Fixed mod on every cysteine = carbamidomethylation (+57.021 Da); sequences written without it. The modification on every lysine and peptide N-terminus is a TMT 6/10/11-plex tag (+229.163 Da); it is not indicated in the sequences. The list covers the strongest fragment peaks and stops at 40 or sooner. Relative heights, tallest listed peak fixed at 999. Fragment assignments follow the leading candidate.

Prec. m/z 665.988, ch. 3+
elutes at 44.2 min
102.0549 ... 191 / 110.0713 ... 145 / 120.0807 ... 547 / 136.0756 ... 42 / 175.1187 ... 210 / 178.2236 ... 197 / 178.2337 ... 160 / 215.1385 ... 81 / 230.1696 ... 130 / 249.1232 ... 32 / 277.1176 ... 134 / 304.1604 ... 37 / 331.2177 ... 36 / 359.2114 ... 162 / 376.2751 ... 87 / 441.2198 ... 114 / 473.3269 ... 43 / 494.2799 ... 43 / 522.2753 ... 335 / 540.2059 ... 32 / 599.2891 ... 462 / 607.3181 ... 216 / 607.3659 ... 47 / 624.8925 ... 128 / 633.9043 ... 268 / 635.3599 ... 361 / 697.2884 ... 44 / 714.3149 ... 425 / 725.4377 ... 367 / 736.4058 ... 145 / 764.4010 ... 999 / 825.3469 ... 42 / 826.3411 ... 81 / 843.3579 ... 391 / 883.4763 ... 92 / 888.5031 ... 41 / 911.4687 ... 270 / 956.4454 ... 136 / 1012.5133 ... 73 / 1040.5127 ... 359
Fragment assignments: y1 = 175.1187, y2 = 304.1604, y3 = 441.2198, y5 = 599.2891, y6 = 714.3149, y7 = 843.3579, y8 = 956.4454, b1 = 359.2114, b2 = 522.2753, b3 = 635.3599, b4 = 764.4010, b5 = 911.4687, b6 = 1040.5127, y6-17 = 697.2884, y7-18 = 825.3469, a1 = 331.2177, a2 = 494.2799, a3 = 607.3659, a4 = 736.4058, a5 = 883.4763, a6 = 1012.5133, internal EF-28 = 249.1232, internal EF = 277.1176, imm(E) = 102.0549, imm(H) = 110.0713, imm(F) = 120.0807, imm(Y) = 136.0756, tag ion = 230.1696
Proposed peptide: EYLEFEIEN(deam)GTHER
Probability: 99%
Modifications: deamidation on N9 | Chemical formula: C85[13C]4H131N20[15N]O31 | Theoretical neutral mass: 1994.9424 Da | Explained intensity: 78% | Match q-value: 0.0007

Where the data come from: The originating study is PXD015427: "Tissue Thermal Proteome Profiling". The material is from Rattus norvegicus. Heated tissue or blood lysates processed with modified SP3, trypsin digestion, TMT10 labelling; shotgun LC-MS/MS on Q Exactive and Orbitrap Fusion Lumos. The protein sample was treated with trypsin for digestion. MS/MS fragmentation: HCD.